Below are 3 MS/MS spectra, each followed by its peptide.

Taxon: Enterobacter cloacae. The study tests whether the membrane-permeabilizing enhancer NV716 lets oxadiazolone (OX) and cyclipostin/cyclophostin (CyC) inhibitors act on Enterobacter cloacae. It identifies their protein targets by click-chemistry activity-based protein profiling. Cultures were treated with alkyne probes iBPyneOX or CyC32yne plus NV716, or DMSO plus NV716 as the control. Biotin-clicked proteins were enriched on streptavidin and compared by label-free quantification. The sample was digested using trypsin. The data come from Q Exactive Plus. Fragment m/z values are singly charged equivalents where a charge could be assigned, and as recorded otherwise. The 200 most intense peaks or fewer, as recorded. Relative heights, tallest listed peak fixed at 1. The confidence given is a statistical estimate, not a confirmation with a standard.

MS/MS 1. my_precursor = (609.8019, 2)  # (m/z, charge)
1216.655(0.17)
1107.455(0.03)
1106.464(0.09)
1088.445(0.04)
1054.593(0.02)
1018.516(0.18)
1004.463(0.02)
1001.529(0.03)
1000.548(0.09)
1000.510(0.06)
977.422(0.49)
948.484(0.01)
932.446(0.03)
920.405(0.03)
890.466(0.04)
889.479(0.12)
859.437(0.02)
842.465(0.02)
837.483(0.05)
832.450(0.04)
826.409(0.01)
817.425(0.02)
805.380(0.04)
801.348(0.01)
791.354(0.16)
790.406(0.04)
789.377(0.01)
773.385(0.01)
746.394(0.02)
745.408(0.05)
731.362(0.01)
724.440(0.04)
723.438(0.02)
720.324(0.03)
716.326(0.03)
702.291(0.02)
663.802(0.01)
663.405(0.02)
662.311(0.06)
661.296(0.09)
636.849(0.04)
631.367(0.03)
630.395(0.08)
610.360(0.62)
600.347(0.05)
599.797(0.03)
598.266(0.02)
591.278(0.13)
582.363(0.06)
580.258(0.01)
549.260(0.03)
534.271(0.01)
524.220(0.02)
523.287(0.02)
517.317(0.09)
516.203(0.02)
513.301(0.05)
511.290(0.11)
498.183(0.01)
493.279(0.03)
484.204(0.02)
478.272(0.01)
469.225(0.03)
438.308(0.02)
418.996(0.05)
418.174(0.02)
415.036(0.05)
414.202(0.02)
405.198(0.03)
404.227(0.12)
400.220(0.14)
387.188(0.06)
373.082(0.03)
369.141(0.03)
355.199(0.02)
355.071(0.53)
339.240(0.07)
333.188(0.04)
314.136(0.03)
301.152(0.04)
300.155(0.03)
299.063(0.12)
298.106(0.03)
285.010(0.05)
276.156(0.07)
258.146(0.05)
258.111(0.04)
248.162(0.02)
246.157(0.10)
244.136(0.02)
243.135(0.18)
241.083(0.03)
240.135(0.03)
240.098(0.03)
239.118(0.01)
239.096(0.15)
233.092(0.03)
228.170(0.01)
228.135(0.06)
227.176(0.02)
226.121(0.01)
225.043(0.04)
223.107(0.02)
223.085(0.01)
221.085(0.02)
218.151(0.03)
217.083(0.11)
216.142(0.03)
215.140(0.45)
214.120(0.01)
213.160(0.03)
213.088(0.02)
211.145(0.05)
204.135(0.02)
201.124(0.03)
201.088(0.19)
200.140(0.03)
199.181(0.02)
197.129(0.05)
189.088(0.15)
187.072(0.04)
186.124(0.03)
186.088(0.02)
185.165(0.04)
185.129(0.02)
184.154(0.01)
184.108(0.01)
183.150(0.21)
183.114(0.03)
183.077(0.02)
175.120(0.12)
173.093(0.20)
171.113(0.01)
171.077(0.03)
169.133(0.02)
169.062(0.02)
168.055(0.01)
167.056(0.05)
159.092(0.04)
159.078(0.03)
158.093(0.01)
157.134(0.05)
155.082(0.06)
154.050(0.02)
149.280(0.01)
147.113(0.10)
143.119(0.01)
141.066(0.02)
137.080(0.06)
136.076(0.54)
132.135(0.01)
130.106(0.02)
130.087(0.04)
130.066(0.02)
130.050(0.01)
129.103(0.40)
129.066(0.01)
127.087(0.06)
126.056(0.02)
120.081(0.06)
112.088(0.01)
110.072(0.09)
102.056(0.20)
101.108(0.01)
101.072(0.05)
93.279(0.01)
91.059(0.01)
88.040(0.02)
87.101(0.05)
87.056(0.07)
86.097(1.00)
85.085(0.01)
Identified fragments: 175.120 y1 +R, 246.157 y2 +A, 333.188 y3 +S, 404.227 y4 +A, 517.317 y5 +L, 630.395 y6 +L, 832.450 y8 +SD, 889.479 y9 +G, 1018.516 y10 +E, 201.088 b2 +AE, 702.291 b7, 158.093 y1-17, 1000.510 y10-18, 183.077 b2-18, 369.141 b4-18, 173.093 a2, 86.097 imm. L/I, 88.040 imm. D, 102.056 imm. E, 112.088 imm. R-17, 87.101 imm. L/I M+1
Candidate: AEEGSDLLASAR (confident, 99%)

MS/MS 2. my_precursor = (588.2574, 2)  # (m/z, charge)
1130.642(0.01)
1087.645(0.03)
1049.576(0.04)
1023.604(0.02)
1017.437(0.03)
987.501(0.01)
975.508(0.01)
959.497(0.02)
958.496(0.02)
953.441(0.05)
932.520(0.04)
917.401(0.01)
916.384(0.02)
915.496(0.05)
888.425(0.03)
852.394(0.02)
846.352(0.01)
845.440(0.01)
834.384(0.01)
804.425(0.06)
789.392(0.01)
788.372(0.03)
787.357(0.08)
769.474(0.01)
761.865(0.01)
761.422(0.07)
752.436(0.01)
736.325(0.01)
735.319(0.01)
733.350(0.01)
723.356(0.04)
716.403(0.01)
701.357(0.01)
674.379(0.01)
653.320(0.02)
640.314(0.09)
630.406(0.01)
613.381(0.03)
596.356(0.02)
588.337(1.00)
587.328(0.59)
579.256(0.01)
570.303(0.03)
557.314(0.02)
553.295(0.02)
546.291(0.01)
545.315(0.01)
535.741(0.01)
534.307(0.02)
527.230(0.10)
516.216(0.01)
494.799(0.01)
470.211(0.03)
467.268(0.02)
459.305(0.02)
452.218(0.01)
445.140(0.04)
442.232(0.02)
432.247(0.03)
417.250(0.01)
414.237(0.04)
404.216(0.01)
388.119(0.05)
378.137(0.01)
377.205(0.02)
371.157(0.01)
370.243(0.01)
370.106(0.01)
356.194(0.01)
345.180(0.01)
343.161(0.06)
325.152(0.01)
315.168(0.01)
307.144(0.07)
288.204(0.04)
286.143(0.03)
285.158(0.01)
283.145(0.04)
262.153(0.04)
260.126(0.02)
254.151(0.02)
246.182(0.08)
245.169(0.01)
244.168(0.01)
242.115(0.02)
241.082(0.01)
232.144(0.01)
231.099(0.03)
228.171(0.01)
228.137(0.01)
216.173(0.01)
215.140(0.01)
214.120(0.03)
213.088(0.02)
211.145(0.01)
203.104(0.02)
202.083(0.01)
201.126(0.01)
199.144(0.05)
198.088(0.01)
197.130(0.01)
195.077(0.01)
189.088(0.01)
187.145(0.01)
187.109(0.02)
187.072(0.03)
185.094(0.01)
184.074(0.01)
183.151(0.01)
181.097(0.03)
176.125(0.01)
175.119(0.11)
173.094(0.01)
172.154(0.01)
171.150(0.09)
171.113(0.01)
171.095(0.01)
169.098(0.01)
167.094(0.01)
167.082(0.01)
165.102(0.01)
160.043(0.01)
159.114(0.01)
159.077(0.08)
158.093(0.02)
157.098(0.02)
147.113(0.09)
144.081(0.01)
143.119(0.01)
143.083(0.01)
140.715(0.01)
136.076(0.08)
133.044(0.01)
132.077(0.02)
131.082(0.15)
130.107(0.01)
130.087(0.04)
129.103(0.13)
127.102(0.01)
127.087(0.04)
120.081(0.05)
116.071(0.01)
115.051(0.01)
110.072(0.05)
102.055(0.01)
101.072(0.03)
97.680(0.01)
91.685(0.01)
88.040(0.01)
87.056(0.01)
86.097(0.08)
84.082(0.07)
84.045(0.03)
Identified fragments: 147.113 y1 +K, 307.144 y2 +C(+57.02), 470.211 y3 +Y, 527.230 y4 +G, 640.314 y5 +L, 787.357 y6 +M(+15.99), 916.384 y7 +E, 1017.437 y8 +T, 159.077 b2 +SA, 260.126 b3 +T, 129.103 y1-18, 130.087 y1-17, 723.356 y6-64, 852.394 y7-64, 953.441 y8-64, 535.741 y9-18^2, 242.115 b3-18, 371.157 b4-18, 131.082 a2, 579.256 parent-18^2, 378.137 internal TEM(+15.99), 84.045 imm. E-18, 84.082 imm. K-17, 86.097 imm. L/I, 102.055 imm. E, 133.044 imm. C(cam), 136.076 imm. Y, 130.107 y1-18 M+1
Candidate: SATEM(+15.99)LGYC(+57.02)K (confident, 99%)

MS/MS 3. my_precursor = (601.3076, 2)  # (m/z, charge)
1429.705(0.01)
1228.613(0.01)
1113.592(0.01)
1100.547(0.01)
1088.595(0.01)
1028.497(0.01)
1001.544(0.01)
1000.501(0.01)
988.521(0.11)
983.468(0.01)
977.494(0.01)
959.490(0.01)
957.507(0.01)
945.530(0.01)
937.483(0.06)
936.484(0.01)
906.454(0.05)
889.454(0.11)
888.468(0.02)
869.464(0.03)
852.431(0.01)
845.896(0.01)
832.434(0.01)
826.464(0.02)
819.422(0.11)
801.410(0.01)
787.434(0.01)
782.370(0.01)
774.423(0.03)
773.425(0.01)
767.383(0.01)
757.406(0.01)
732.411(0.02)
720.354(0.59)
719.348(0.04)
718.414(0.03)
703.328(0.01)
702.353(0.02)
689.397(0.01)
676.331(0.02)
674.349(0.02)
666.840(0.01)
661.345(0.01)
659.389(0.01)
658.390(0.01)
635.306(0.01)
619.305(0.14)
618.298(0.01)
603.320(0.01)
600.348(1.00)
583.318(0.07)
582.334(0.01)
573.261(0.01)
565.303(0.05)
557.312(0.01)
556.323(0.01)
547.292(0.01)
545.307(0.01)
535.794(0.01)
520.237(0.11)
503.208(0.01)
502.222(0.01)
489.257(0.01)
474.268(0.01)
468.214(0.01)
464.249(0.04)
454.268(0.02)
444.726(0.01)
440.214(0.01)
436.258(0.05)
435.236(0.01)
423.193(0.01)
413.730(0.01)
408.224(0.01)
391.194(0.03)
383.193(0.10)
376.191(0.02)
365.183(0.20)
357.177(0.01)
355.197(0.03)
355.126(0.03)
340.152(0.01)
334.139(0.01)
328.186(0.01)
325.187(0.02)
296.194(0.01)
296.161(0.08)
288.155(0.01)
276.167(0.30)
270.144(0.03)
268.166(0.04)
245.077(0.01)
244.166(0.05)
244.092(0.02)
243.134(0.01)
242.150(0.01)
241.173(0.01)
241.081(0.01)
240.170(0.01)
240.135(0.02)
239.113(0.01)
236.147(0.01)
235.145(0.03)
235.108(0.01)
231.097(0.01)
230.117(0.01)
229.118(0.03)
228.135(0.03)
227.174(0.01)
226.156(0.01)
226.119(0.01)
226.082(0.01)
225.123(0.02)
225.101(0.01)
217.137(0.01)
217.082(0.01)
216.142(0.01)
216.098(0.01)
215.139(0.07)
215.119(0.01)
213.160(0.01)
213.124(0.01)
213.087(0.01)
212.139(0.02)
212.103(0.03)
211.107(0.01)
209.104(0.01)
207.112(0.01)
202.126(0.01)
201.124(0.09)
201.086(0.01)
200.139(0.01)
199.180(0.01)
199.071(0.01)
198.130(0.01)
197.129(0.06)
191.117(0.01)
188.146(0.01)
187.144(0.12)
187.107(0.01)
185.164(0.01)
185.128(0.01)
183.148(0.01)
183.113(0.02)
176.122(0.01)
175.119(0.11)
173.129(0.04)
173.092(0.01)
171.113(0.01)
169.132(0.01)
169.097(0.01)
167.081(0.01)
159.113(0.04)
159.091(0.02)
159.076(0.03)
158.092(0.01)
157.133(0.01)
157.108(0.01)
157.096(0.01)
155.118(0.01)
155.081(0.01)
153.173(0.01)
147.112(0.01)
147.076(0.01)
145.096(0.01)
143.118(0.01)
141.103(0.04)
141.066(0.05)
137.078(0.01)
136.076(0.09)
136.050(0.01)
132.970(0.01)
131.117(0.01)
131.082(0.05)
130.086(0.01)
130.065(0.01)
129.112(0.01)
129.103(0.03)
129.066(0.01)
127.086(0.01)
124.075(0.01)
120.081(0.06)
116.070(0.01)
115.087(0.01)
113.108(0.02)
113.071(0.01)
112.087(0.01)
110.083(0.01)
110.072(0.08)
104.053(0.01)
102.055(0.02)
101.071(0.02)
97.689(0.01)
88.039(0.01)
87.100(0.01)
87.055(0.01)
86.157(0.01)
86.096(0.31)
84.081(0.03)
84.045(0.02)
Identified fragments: 175.119 y1 +R, 276.167 y2 +T, 391.194 y3 +D, 520.237 y4 +E, 619.305 y5 +V, 720.354 y6 +T, 819.422 y7 +V, 906.454 y8 +S, 977.494 y9 +A, 225.123 b2 +(-17.03)-QL, 296.161 b3 +A, 383.193 b4 +S, 157.108 y1-18, 158.092 y1-17, 502.222 y4-18, 503.208 y4-17, 703.328 y6-17, 801.410 y7-18, 444.726 y8-18^2, 959.490 y9-18, 207.112 b2-18, 365.183 b4-18, 464.249 b5-18, 565.303 b6-18, 84.045 a1, 197.129 a2, 268.166 a3, 355.197 a4, 131.082 internal AS-28, 141.066 internal AS-18, 157.133 internal LA-28, 159.076 internal AS, 159.113 internal SV-28, 169.097 internal SV-18, 173.129 internal VT-28, 183.113 internal VT-18, 185.128 internal LA, 187.107 internal SV, 199.071 internal DT-18, 201.124 internal VT, 211.107 internal VE-18, 217.082 internal DT, 229.118 internal VE, 245.077 internal ED, 270.144 internal SVT-18, 288.155 internal SVT, 86.096 imm. L/I, 88.039 imm. D, 101.071 imm. Q, 102.055 imm. E, 112.087 imm. R-17, 129.112 imm. R, 87.100 imm. L/I M+1, 176.122 y1 M+1, 198.130 a2 M+1, 202.126 internal VT M+1
Candidate: (-17.03)-QLASVTVEDTR (confident, 99%)